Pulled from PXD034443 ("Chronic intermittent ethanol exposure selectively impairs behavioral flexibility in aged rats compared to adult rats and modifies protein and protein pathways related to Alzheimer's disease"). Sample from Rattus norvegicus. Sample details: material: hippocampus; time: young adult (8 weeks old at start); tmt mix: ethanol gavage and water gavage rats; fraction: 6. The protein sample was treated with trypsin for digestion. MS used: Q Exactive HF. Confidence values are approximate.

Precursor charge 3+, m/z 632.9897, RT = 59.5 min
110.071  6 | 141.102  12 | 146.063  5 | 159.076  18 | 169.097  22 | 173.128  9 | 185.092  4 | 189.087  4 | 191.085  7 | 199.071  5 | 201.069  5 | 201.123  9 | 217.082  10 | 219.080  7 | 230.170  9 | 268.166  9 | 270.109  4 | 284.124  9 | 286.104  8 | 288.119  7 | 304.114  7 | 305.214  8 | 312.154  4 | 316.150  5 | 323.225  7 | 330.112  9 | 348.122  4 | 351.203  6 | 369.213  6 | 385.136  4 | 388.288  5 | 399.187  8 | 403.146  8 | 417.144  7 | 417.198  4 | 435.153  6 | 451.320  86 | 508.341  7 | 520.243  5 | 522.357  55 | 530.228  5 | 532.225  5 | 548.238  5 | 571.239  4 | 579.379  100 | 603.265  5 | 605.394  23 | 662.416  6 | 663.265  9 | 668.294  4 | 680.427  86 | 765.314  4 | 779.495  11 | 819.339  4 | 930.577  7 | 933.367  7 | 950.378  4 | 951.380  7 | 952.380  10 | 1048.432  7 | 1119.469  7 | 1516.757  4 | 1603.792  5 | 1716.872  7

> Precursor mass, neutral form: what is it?
By the relation M = (m/z − 1.00728) × 3, M is 1895.947 Da.

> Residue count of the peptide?
The peptide has 16 residues.

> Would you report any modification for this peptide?
Yes, report a TMTpro tag on K16.

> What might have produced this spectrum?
{"MSESLDTADPAVTGAK[TMTpro]": "99%"}

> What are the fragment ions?
451.320	y1
522.357	y2
579.379	y3
680.427	y4
779.495	y5
219.080	b2
348.122	b3
435.153	b4
548.238	b5
663.265	b6
950.378	b9
662.416	y4-H2O
201.069	b2-H2O
330.112	b3-H2O
417.144	b4-H2O
530.228	b5-H2O
191.085	a2
520.243	a5
141.102	int. PA-CO
159.076	int. TG
169.097	int. PA
173.128	int. SL-CO
189.087	int. SE-CO
199.071	int. SE-H2O
201.123	int. SL
217.082	int. SE
268.166	int. PAV
270.109	int. DTA-H2O
284.124	int. ADP
286.104	int. SES-H2O
288.119	int. DTA
304.114	int. SES
316.150	int. SLD
369.213	int. PAVT
403.146	int. DTAD
417.198	int. SESL
305.214	tag ion